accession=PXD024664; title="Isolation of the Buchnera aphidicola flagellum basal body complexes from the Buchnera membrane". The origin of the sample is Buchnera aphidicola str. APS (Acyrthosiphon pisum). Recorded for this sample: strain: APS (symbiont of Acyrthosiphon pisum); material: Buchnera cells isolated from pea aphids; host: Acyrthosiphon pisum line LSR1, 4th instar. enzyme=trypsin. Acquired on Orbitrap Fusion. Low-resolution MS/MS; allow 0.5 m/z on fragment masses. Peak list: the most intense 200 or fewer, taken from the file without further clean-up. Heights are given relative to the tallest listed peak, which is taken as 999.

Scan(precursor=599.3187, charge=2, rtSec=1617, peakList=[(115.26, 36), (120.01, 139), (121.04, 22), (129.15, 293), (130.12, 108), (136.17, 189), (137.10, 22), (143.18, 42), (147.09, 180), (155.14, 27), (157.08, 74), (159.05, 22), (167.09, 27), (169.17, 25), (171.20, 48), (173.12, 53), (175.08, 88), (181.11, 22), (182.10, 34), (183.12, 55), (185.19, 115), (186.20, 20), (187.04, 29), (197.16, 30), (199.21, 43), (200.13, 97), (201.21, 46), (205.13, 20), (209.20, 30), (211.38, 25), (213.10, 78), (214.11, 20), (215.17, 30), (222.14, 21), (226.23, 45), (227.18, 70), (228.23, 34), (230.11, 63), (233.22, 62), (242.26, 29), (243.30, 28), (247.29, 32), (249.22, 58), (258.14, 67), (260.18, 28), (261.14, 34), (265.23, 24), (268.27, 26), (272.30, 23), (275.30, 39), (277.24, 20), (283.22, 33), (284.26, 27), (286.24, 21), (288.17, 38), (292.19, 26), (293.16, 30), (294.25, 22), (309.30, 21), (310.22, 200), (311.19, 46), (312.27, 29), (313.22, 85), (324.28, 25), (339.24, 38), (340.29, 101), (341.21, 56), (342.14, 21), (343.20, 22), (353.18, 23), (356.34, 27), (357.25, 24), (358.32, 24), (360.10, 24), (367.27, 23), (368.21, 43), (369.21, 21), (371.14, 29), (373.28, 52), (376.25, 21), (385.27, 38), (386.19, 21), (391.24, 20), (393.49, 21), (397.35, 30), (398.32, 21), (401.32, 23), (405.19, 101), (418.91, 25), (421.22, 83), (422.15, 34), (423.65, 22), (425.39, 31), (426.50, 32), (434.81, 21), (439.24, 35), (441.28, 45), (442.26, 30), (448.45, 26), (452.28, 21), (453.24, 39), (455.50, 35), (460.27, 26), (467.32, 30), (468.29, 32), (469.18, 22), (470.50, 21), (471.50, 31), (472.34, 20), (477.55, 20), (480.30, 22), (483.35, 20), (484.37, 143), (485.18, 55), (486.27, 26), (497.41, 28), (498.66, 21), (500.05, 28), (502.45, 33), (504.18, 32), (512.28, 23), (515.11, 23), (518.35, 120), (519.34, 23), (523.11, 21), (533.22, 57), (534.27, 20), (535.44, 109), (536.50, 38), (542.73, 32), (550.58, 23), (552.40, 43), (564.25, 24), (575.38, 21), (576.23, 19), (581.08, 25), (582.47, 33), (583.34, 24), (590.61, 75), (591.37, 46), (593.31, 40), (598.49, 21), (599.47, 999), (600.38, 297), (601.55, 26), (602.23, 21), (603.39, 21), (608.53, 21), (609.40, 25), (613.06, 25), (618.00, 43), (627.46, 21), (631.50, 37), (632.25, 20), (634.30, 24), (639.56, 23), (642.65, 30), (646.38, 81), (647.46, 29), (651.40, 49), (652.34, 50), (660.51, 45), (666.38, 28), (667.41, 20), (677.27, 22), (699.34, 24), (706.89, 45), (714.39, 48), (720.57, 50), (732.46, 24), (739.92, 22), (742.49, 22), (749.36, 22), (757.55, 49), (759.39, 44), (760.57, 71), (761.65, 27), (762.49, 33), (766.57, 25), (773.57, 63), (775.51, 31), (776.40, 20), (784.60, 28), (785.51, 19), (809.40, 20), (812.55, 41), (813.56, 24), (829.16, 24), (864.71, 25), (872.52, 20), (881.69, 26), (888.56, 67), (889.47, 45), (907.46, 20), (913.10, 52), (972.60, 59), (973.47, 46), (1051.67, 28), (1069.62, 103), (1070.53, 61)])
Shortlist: {"KPC(+57.02)FILEYK": "confident, 99%"}
Modifications: carbamidomethylation on C3
Chemical formula: C57H88N12O14S
Intensity explained: 22%
Cleavages seen: 8 of 8
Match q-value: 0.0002
Measured neutral mass: 1196.623 Da
Peak labels: 129.15 is y1-H2O | 310.22 is y2 | 136.17 is imm. Y | 147.09 is y1 | 120.01 is imm. F | 535.44 is y8++ | 1069.62 is y8 | 646.38 is b5 | 590.61 is parent-H2O++ | 888.56 is b7 | 1070.53 is y8 isotope | 972.60 is y7 | 533.22 is b4 | 973.47 is y7 isotope | 889.47 is b7 isotope | 226.23 is b2 | 759.39 is b6 | 368.21 is b3-H2O | 552.40 is y4 | 812.55 is y6 | 439.24 is y3 | 209.20 is b2-NH3 | 358.32 is a3 | 813.56 is y6 isotope | 742.49 is b6-NH3